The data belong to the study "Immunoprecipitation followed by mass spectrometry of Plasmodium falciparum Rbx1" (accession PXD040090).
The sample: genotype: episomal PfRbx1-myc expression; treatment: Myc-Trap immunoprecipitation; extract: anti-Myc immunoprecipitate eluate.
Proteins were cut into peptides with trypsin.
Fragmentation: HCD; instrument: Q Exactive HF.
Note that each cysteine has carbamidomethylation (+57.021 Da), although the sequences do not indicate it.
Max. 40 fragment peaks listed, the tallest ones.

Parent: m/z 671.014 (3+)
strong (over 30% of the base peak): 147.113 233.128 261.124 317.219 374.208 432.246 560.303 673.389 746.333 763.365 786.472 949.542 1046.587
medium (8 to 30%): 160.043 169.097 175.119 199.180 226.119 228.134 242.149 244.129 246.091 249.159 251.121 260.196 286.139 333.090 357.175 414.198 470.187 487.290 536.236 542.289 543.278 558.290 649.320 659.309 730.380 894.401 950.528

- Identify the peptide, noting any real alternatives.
  DKEYLNMAPYILQDGLK, confident, 99%

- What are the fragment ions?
  y1 at 147.113 | y2 at 260.196 | y3 at 317.219 | y4 at 432.246 | y5 at 560.303 | y6 at 673.389 | y7 at 786.472 | y8 at 949.542 | y9 at 1046.587 | b2 at 244.129 | b4 at 536.236 | b5 at 649.320 | b6 at 763.365 | b7 at 894.401 | y5-H2O at 542.289 | y5-NH3 at 543.278 | b2-H2O at 226.119 | b6-NH3 at 746.333 | AP internal at 169.097 | LN internal at 228.134 | PY-CO internal at 233.128 | LQ internal at 242.149 | NM internal at 246.091 | PY internal at 261.124 | DGL internal at 286.139 | LQD internal at 357.175 | PYI internal at 374.208 | LQDG internal at 414.198 | PYIL internal at 487.290 | PYILQD internal at 730.380

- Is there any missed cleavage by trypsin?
  1 missed, following K2.